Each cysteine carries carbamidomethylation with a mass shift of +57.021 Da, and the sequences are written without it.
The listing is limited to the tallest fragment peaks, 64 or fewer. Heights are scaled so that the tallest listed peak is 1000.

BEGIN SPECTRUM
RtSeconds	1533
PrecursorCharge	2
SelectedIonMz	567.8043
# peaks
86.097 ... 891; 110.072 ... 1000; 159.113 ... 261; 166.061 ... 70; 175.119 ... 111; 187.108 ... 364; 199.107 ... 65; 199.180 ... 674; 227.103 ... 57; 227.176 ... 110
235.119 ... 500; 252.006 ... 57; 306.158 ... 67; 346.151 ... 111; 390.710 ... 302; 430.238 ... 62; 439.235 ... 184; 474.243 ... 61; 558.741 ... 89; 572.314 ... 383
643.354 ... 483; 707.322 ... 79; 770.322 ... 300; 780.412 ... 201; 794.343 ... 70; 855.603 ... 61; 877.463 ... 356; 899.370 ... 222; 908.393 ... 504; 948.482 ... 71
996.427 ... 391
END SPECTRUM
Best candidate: SVAPHAAASPAR
P(correct): 99%
Mods: none; Chemical formula: C48H79N17O15; Calculated monoisotopic mass: 1133.5942 Da; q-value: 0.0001; Observed mass: 1133.594 Da
Explained peaks:
110.072 → immonium H
159.113 → a2
175.119 → y1
187.108 → b2
235.119 → internal PH
306.158 → internal APH
390.710 → y8^2
430.238 → y4
439.235 → y9^2
474.243 → b5-H2O
572.314 → y6
643.354 → y7
780.412 → y8
877.463 → y9

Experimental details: The proteins were cleaved with trypsin. Run on Q Exactive Plus.